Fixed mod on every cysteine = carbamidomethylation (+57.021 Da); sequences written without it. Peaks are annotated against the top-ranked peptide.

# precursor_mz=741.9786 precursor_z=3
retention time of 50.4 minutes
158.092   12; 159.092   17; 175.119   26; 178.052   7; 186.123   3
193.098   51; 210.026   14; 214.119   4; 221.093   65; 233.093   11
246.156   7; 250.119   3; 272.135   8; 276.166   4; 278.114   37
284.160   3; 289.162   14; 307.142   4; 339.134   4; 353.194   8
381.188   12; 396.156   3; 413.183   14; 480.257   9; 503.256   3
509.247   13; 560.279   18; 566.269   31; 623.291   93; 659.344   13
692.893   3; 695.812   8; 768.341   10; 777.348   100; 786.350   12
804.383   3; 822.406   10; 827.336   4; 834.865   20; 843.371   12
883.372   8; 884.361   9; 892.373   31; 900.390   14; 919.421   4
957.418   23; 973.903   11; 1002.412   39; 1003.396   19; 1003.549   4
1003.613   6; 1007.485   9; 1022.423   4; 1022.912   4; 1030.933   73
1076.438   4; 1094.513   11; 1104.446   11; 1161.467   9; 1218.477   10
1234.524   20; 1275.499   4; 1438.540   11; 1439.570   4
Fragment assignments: 777.348 = y16++; 623.291 = y7+; 1030.933 = y21++; 221.093 = b2+; 193.098 = a2+; 1002.412 = y20++; 278.114 = b3+; 566.269 = y6+; 892.373 = y18++; 175.119 = y1+; 957.418 = y11+; 1234.524 = y14+; 834.865 = y17++; 289.162 = y3+; 900.390 = y10+; 509.247 = y5+; 786.350 = y8+; 843.371 = y9+; 158.092 = y1-NH3+; 973.903 = y19++; 1104.446 = b10+; 883.372 = y10-NH3+; 695.812 = y15++; 272.135 = y3-NH3+; 1076.438 = a10+; 1022.423 = y21-NH3++; 250.119 = a3+
Candidates:
* YGGYDDYRGGYGGGYGGGYGGR, probability 99%
Mods: none
Formula: C98H126N28O33
Theoretical neutral mass: 2222.9042 Da
Precursor mass error: +4.4 ppm
Intensity explained: 72%
Bonds covered: 18 of 21
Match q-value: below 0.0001
Observed mass: 2222.914 Da
Order not fixed by the main ion series: G18-Y19

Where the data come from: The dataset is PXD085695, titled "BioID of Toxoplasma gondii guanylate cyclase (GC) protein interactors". The biological material was derived from Toxoplasma gondii RH. Experimental condition: strain: RH; material: tachyzoites (purified from human foreskin fibroblasts); treatment: biotin 160 µM; time: 18 h; medium: D10 medium on human foreskin fibroblasts; extract: streptavidin pull-down of biotinylated proteins, on-bead trypsin digest. The proteins had been digested by trypsin. Measured on Q Exactive.